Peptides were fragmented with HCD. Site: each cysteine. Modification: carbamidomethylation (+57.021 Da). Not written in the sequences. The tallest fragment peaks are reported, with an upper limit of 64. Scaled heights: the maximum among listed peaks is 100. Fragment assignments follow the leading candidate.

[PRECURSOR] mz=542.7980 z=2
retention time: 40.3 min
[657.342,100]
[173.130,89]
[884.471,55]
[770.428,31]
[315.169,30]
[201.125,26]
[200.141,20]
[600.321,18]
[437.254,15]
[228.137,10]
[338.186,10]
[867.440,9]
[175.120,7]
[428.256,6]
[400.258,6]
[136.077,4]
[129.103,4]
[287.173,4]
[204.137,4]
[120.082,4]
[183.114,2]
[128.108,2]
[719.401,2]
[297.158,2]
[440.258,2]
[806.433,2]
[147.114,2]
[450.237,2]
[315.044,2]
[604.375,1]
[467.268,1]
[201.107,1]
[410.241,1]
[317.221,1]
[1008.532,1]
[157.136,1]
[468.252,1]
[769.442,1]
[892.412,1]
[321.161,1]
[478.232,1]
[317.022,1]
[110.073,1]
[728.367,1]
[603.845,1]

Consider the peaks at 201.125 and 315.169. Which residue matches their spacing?
The spacing comes out at 114.044. That corresponds to asparagine (N), residue mass 114.043.

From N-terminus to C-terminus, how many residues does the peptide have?
The peptide is 9 residues long.

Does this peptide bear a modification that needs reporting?
No, none.

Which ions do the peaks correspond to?
175.120,y1 +R
338.186,y2 +Y
437.254,y3 +V
600.321,y4 +Y
657.342,y5 +G
770.428,y6 +L
884.471,y7 +N
201.125,b2 +SL
315.169,b3 +N
428.256,b4 +L
321.161,y2-NH3
867.440,y7-NH3
183.114,b2-H2O
297.158,b3-H2O
410.241,b4-H2O
467.268,b5-H2O
468.252,b5-NH3
173.130,a2
287.173,a3
400.258,a4
200.141,int LN-CO
228.137,int LN
136.077,immonium Y

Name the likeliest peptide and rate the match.
SLNLGYVYR
Conf.: 99%

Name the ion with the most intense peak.
The signal at m/z 657.342 corresponds to y5, namely the last 5 residues (GYVYR), charge 1+.